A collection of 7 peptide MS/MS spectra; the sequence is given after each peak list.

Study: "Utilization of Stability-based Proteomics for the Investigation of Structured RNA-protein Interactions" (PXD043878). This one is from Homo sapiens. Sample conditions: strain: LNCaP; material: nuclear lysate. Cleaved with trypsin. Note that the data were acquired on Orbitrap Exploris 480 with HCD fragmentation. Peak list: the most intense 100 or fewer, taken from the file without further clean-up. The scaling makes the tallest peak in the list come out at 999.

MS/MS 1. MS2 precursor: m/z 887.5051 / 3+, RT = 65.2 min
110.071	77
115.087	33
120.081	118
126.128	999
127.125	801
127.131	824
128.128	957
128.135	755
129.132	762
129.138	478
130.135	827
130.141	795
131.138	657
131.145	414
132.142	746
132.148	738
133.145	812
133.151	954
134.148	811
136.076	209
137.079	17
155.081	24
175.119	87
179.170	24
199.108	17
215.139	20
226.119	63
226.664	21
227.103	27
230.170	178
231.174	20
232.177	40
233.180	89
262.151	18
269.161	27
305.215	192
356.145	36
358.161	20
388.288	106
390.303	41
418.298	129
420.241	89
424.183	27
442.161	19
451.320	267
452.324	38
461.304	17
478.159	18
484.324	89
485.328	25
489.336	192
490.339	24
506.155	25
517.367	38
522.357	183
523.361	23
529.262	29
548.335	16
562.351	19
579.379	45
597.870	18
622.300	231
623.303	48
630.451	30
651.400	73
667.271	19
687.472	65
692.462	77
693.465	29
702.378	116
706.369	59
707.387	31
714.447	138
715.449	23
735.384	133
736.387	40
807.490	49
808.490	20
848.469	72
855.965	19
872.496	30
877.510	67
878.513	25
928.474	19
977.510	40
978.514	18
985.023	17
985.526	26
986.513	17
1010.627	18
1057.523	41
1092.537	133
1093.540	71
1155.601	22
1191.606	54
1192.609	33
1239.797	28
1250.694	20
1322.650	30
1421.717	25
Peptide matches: {"(+304.21)-DSDIIEDVMVK(+304.21)DLQK(+304.21)": "confident"}
Precursor neutral mass: 2659.493 Da
Identified fragments:
126.13	tag reporter
127.13	tag reporter
127.13	tag reporter
128.13	tag reporter
128.14	tag reporter
129.13	tag reporter
129.14	tag reporter
130.14	tag reporter
130.14	tag reporter
131.14	tag reporter
131.15	tag reporter
132.14	tag reporter
132.15	tag reporter
133.15	tag reporter
133.15	tag reporter
134.15	tag reporter
305.22	cleaved tag
358.16	IED internal
420.24	b1
451.32	y1
452.32	y1 M+1
562.35	y2-NH3
579.38	y2
622.30	b3
623.30	b3 M+1
692.46	y3
693.47	y3 M+1
707.39	a4
735.38	b4
736.39	b4 M+1
807.49	y4
808.49	y4 M+1
848.47	b5
977.51	b6
978.51	b6 M+1
985.02	b12(2+)
985.53	b12(2+) M+1
1092.54	b7
1093.54	b7 M+1
1191.61	b8
1192.61	b8 M+1
1239.80	y5
1322.65	b9
1421.72	b10

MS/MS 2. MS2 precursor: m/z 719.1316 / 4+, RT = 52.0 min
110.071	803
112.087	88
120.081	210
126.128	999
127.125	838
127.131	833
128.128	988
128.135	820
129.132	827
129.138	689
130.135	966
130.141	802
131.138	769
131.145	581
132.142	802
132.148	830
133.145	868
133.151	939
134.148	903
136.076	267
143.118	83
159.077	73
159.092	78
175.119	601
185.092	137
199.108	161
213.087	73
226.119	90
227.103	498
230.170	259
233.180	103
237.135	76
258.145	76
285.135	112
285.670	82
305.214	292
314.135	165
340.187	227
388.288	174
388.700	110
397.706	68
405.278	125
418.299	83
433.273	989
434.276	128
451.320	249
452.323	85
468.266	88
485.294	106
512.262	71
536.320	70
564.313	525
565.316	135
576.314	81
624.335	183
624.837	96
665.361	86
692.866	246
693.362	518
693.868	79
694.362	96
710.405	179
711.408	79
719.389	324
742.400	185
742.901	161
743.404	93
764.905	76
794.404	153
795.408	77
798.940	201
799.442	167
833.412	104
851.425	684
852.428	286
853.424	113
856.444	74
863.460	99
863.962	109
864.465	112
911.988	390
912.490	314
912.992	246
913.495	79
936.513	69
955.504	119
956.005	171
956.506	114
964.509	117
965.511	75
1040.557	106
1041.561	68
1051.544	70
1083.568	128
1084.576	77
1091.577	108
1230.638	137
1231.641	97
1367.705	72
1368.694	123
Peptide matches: {"(+304.21)-QMETGLSPEIVHFNLYPQPGRR": "confident"}
Precursor neutral mass: 2872.497 Da
Identified fragments:
110.07	H immonium
112.09	R-NH3 immonium
120.08	F immonium
126.13	tag reporter
127.13	tag reporter
127.13	tag reporter
128.13	tag reporter
128.14	tag reporter
129.13	tag reporter
129.14	tag reporter
130.14	tag reporter
130.14	tag reporter
131.14	tag reporter
131.15	tag reporter
132.14	tag reporter
132.15	tag reporter
133.15	tag reporter
133.15	tag reporter
134.15	tag reporter
136.08	Y immonium
159.08	TG internal
175.12	y1
185.09	SP internal
199.11	PE-CO internal
226.12	PQ internal
227.10	PE internal
237.14	VH internal
258.15	GLS internal
285.14	HF internal
305.21	cleaved tag
314.14	SPE internal
340.19	PEI internal
405.28	a1
433.27	b1
434.28	b1 M+1
468.27	y4-NH3
485.29	y4
512.26	HFNL internal
536.32	a2
564.31	b2
565.32	b2 M+1
576.31	PEIVH internal
624.34	y10(2+)
624.84	y10(2+) M+1
665.36	a3
692.87	y11(2+)
693.36	b3
694.36	b3 M+1
710.41	y6
711.41	y6 M+1
742.40	y12(2+)
742.90	y12(2+) M+1
743.40	y12(2+) M+2
794.40	b4
795.41	b4 M+1
798.94	y13(2+)
799.44	y13(2+) M+1
833.41	b5-H2O
851.43	b5
852.43	b5 M+1
853.42	b5 M+2
856.44	y7-NH3
863.46	y14(2+)
863.96	y14(2+) M+1
864.47	y14(2+) M+2
911.99	y15(2+)
912.49	y15(2+) M+1
912.99	y15(2+) M+2
913.50	y15(2+) M+3
936.51	a6
955.50	y16(2+)
956.01	y16(2+) M+1
956.51	y16(2+) M+2
964.51	b6
965.51	b6 M+1
1040.56	y18(2+)
1051.54	b7
1083.57	y9-NH3
1084.58	y9-NH3 M+1
1230.64	y10-NH3
1231.64	y10-NH3 M+1
1367.71	y11-NH3

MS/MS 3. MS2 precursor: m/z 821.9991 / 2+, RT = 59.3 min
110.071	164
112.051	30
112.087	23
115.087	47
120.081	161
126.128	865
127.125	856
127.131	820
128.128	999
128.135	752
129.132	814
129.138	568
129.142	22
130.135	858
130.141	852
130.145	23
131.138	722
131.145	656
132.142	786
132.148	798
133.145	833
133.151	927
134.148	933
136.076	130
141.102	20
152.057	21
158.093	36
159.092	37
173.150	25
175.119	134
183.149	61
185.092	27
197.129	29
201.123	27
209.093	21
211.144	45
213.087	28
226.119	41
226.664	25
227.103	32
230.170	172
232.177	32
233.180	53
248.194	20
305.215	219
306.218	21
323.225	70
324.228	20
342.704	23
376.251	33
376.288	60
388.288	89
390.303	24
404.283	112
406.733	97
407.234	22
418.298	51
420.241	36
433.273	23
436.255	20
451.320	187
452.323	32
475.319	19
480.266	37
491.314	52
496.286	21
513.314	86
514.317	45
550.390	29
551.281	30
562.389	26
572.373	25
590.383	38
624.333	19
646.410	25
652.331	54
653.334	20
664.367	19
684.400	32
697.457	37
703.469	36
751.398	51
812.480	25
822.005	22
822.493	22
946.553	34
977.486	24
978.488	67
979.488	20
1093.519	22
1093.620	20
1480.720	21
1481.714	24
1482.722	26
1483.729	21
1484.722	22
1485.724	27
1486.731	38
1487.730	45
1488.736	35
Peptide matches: {"(+304.21)-VSVIQDFVK(+304.21)": "confident"}
Precursor neutral mass: 1641.984 Da
Identified fragments:
120.08	F immonium
126.13	tag reporter
127.13	tag reporter
127.13	tag reporter
128.13	tag reporter
128.14	tag reporter
129.13	tag reporter
129.14	tag reporter
129.14	tag reporter
130.14	tag reporter
130.14	tag reporter
130.15	tag reporter
131.14	tag reporter
131.15	tag reporter
132.14	tag reporter
132.15	tag reporter
133.15	tag reporter
133.15	tag reporter
134.15	tag reporter
305.22	cleaved tag
306.22	cleaved tag M+1
376.29	a1
404.28	b1
451.32	y1
452.32	y1 M+1
491.31	b2
550.39	y2
562.39	a3
572.37	b3-H2O
590.38	b3
697.46	y3
703.47	b4
812.48	y4
822.01	precursor(2+)
946.55	b6
1093.62	b7

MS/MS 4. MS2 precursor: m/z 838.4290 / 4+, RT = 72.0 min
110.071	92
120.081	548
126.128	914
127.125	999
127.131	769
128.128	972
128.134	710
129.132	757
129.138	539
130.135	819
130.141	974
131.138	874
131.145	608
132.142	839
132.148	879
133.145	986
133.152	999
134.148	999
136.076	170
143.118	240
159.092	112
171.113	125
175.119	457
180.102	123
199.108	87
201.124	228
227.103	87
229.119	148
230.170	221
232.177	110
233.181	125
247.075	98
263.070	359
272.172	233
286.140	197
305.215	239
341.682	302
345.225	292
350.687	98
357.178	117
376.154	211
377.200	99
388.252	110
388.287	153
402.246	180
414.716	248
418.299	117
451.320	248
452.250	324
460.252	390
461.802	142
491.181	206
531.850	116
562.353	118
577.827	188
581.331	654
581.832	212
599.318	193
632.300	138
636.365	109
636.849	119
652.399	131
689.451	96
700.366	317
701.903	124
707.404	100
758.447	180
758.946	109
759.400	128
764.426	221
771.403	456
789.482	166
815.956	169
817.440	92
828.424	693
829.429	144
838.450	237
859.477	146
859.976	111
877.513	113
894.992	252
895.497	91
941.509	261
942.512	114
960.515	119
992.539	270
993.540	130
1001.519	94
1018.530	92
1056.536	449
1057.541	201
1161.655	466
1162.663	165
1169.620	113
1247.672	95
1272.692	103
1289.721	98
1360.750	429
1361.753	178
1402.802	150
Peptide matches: {"(+304.21)-M(+15.99)FTAGIDLM(+15.99)DMASDILQPK(+304.21)GDDVAR": "confident"}
Precursor neutral mass: 3349.687 Da
Identified fragments:
120.08	F immonium
126.13	tag reporter
127.13	tag reporter
127.13	tag reporter
128.13	tag reporter
128.13	tag reporter
129.13	tag reporter
129.14	tag reporter
130.14	tag reporter
130.14	tag reporter
131.14	tag reporter
131.15	tag reporter
132.14	tag reporter
132.15	tag reporter
133.15	tag reporter
133.15	tag reporter
134.15	tag reporter
143.12	GI-CO internal
171.11	GI internal
175.12	y1
201.12	ID-CO internal
229.12	ID internal
247.08	DM internal
263.07	M(+15.99)D internal
286.14	GID internal
305.22	cleaved tag
345.23	y3
357.18	AGID internal
376.15	DLM(+15.99) internal
452.25	b1
460.25	y4
491.18	DLM(+15.99)D internal
581.33	y8(2+)
581.83	y8(2+) M+1
599.32	b2
632.30	y6
636.37	b3-CH4SO
636.85	y9-NH3(2+)
700.37	b3
701.90	y10(2+)
707.40	b4-CH4SO
758.45	y11(2+)
758.95	y11(2+) M+1
764.43	b5-CH4SO
771.40	b4
815.96	y12(2+)
817.44	PK(+304.21)GDD internal
828.42	b5
829.43	b5 M+1
859.48	y13(2+)
859.98	y13(2+) M+1
877.51	b6-CH4SO
894.99	y14(2+)
895.50	y14(2+) M+1
941.51	b6
942.51	b6 M+1
960.52	y15(2+)
992.54	b7-CH4SO
993.54	b7-CH4SO M+1
1056.54	b7
1057.54	b7 M+1
1161.66	y8
1162.66	y8 M+1
1169.62	b8
1272.69	y9-NH3
1289.72	y9
1402.80	y10

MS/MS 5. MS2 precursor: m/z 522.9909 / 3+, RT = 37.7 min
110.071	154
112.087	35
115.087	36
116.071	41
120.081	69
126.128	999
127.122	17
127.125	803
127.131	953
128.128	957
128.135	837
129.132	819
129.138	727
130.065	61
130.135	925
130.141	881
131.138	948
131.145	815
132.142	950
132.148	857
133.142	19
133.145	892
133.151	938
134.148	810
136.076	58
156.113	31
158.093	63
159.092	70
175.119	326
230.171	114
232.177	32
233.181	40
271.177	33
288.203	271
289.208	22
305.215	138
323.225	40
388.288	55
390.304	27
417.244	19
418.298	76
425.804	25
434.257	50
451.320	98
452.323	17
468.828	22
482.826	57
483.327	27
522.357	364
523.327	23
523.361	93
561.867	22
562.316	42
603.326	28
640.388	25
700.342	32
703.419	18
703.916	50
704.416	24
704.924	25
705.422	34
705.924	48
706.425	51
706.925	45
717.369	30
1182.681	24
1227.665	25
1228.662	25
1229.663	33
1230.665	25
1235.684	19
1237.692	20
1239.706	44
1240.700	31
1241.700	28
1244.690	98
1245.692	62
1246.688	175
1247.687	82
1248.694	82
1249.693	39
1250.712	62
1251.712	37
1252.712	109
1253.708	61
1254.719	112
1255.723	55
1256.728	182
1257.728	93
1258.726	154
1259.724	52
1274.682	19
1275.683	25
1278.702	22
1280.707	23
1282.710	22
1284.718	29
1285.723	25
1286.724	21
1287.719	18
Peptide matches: {"(+304.21)-LK(+304.21)NWEIR": "confident"}
Precursor neutral mass: 1565.951 Da
Identified fragments:
112.09	R-NH3 immonium
126.13	tag reporter
127.12	tag reporter
127.13	tag reporter
127.13	tag reporter
128.13	tag reporter
128.14	tag reporter
129.13	tag reporter
129.14	tag reporter
130.14	tag reporter
130.14	tag reporter
131.14	tag reporter
131.15	tag reporter
132.14	tag reporter
132.15	tag reporter
133.14	tag reporter
133.15	tag reporter
133.15	tag reporter
134.15	tag reporter
158.09	y1-NH3
159.09	W immonium
175.12	y1
271.18	y2-NH3
288.20	y2
289.21	y2 M+1
305.22	cleaved tag
390.30	a1
417.24	y3
418.30	b1
425.80	b2(2+)
482.83	b3(2+)
483.33	b3(2+) M+1
603.33	y4
640.39	b5(2+)
700.34	y5-NH3
717.37	y5

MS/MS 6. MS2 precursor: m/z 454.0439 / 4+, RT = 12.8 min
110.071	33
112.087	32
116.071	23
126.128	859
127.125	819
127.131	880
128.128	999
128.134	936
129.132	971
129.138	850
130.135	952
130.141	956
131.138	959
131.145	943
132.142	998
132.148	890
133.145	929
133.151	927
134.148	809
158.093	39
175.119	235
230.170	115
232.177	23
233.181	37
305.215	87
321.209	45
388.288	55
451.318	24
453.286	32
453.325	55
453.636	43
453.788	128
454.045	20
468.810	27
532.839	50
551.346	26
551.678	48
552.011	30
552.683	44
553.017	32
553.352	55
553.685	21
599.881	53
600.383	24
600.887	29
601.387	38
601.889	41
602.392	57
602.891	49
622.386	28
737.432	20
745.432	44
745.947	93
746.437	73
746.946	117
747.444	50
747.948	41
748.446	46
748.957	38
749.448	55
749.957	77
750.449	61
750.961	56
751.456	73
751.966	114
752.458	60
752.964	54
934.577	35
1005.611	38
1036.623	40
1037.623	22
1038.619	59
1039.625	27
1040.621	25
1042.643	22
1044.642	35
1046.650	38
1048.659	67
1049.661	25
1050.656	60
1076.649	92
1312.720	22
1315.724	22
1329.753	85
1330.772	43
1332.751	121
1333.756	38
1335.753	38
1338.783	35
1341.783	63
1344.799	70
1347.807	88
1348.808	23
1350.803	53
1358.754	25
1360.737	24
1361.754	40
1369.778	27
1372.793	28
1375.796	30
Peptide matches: {"(+304.21)-K(+304.21)AAGAGAAK(+304.21)R": "confident"}
Precursor neutral mass: 1812.146 Da
Identified fragments:
112.09	R-NH3 immonium
126.13	tag reporter
127.13	tag reporter
127.13	tag reporter
128.13	tag reporter
128.13	tag reporter
129.13	tag reporter
129.14	tag reporter
130.14	tag reporter
130.14	tag reporter
131.14	tag reporter
131.15	tag reporter
132.14	tag reporter
132.15	tag reporter
133.15	tag reporter
133.15	tag reporter
134.15	tag reporter
158.09	y1-NH3
175.12	y1
305.22	cleaved tag
454.05	precursor(4+)
468.81	b4(2+)
532.84	b6(2+)
934.58	y7
1005.61	y8
1076.65	y9

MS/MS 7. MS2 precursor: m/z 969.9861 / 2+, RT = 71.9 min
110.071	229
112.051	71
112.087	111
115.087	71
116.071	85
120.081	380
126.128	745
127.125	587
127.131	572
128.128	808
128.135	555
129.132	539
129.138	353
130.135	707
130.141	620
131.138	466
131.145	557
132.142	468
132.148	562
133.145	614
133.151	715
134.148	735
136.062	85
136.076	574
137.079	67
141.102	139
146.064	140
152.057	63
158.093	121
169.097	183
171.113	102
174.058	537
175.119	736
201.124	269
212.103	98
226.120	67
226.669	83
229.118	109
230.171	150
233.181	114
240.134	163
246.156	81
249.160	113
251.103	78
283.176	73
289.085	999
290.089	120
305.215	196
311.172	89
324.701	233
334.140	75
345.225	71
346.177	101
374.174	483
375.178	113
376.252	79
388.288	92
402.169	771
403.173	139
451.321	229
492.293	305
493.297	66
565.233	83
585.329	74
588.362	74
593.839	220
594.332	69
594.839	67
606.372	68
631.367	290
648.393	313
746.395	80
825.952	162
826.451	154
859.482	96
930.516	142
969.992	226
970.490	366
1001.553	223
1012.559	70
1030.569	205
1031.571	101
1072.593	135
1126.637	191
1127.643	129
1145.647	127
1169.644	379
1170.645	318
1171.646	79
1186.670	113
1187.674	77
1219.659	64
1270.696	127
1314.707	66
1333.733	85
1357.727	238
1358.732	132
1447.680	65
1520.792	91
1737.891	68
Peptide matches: {"(+42.01)-MDLYSTPAAALDRFVAR": "confident"}
Precursor neutral mass: 1937.958 Da
Identified fragments:
112.09	R-NH3 immonium
120.08	F immonium
126.13	tag reporter
127.13	tag reporter
127.13	tag reporter
128.13	tag reporter
128.14	tag reporter
129.13	tag reporter
129.14	tag reporter
130.14	tag reporter
130.14	tag reporter
131.14	tag reporter
131.15	tag reporter
132.14	tag reporter
132.15	tag reporter
133.15	tag reporter
133.15	tag reporter
134.15	tag reporter
136.08	Y immonium
137.08	Y immonium M+1
141.10	PA-CO internal
146.06	a1
158.09	y1-NH3
169.10	PA internal
171.11	VA internal
174.06	b1
175.12	y1
201.12	DL-CO internal
229.12	DL internal
240.13	PAA internal
246.16	y2
251.10	YS internal
289.09	b2
290.09	b2 M+1
311.17	PAAA internal
345.23	y3
374.17	a3
375.18	a3 M+1
402.17	b3
403.17	b3 M+1
492.29	y4
493.30	y4 M+1
565.23	b4
585.33	y11-NH3(2+)
593.84	y11(2+)
631.37	y5-NH3
648.39	y5
746.40	y6-NH3
825.95	y15(2+)
826.45	y15(2+) M+1
859.48	y7-NH3
930.52	y8-NH3
969.99	precursor(2+)
970.49	precursor(2+) M+1
1001.55	y9-NH3
1072.59	y10-NH3
1169.64	y11-NH3
1170.65	y11-NH3 M+1
1171.65	y11-NH3 M+2
1186.67	y11
1187.67	y11 M+1
1270.70	y12-NH3
1357.73	y13-NH3
1358.73	y13-NH3 M+1
1447.68	b13
1520.79	y14-NH3